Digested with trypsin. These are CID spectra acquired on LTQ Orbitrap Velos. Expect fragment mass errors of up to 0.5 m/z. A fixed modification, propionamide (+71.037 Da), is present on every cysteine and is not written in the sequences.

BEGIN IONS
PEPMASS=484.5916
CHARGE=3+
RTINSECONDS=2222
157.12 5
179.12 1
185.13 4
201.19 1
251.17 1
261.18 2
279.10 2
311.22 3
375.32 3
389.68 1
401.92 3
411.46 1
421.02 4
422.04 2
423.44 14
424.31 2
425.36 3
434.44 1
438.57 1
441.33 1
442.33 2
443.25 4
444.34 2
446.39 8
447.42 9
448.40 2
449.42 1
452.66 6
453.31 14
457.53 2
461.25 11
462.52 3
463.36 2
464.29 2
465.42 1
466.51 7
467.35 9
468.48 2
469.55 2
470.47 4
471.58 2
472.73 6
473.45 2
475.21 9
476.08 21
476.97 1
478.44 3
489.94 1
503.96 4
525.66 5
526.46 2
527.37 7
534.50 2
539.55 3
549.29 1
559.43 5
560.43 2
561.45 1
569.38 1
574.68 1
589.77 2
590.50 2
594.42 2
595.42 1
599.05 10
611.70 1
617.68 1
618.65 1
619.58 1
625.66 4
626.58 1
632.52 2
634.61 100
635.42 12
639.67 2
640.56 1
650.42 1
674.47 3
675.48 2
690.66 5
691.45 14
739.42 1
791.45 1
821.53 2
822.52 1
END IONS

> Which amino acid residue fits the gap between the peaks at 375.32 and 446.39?
Peak-to-peak difference 71.07; matches alanine (A), residue mass 71.04.

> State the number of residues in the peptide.
13 residues in total.

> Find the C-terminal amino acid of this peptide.
R = arginine.

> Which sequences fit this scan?
#1 ALAEQHKDIAAER (confidence 0.99)

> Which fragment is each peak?
634.61,y11++
423.44,y11+++
461.25,y12+++ or y8-H2O++
599.05,y10++
447.42,b8++
446.39,y4
559.43,y5
503.96,b9++
470.47,y8++
185.13,b2
401.92,y7++
674.47,y6
539.55,b10++
375.32,y3
534.50,y9++
675.48,y6 isotope
560.43,y5 isotope

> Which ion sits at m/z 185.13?
m/z 185.13 is b2: the first 2 residues (AL), charge 1+.